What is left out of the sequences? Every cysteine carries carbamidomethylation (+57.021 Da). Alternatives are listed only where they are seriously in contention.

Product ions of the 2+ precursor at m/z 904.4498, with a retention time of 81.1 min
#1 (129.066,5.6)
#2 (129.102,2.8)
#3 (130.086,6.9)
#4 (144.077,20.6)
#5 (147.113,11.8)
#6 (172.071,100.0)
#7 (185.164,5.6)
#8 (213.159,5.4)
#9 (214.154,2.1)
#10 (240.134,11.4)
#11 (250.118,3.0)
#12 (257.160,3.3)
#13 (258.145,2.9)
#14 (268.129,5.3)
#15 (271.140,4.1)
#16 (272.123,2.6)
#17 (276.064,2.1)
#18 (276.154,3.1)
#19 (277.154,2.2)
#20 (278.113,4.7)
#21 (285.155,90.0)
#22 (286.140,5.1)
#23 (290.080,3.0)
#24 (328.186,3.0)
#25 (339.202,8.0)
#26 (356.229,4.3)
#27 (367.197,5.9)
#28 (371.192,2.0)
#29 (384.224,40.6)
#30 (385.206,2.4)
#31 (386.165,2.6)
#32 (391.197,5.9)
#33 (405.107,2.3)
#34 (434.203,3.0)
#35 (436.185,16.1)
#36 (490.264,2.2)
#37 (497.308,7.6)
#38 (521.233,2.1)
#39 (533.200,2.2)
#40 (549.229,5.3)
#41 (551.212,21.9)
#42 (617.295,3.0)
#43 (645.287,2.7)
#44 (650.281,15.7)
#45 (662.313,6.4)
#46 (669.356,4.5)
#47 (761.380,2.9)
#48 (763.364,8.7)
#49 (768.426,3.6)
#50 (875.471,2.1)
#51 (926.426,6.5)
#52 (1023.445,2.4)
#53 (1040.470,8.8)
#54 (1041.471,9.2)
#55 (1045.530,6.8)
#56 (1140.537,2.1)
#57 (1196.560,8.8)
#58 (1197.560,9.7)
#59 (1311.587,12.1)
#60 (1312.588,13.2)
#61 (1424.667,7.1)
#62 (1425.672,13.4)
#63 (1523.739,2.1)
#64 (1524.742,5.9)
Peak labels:
b1: 172.071
b2: 285.155
b3: 384.224
y4: 551.212
a1: 144.077
y3: 436.185
y5: 650.281
y11 isotope: 1312.588
y11: 1311.587
y1: 147.113
y10 isotope: 1197.560
y8 isotope: 1041.471
y8: 1040.470
y10: 1196.560
y6: 763.364
b4: 497.308
y12: 1424.667
y1-NH3: 130.086
b9: 1045.530
y7: 926.426
b3-NH3: 367.197
NYL internal: 391.197
IV-CO internal: 185.164
IV internal: 213.159
b2-NH3: 268.129
IDG internal: 286.140
NY internal: 278.113
b6: 669.356
a3: 356.229
GVN internal: 271.140
b7: 768.426
a2: 257.160
y2: 276.154
NY-CO internal: 250.118
VID internal: 328.186
GVNY internal: 434.203
CE internal: 290.080
y2-H2O: 258.145
y1-H2O: 129.102
DGVN internal: 386.165
DGV internal: 272.123
VIDG internal: 385.206
y8-NH3: 1023.445
DCE internal: 405.107
y4-H2O: 533.200
VNYL internal: 490.264
YL internal: 277.154
y13: 1523.739
DC internal: 276.064
Proposed peptide: (carb)-QIVIDGVNYLVDCEK
Probability: 0.99
Competing matches: n/a
PTMs: carbamylation on the N-terminus | Formula: C78H126N20O27S | Calculated mass: 1806.8822 Da | Matched intensity: 88% | Bonds covered: 14 of 14 | Species: Homo sapiens

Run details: The analysed material came from Homo sapiens. Sample details: clinical group: histologically normal; time: adult; material: heart; extract: basic reversed-phase peptide fractionation; method: basic reversed-phase fractionation, LTQ Orbitrap Elite; fraction: 12. For these spectra the fragmentation method was HCD.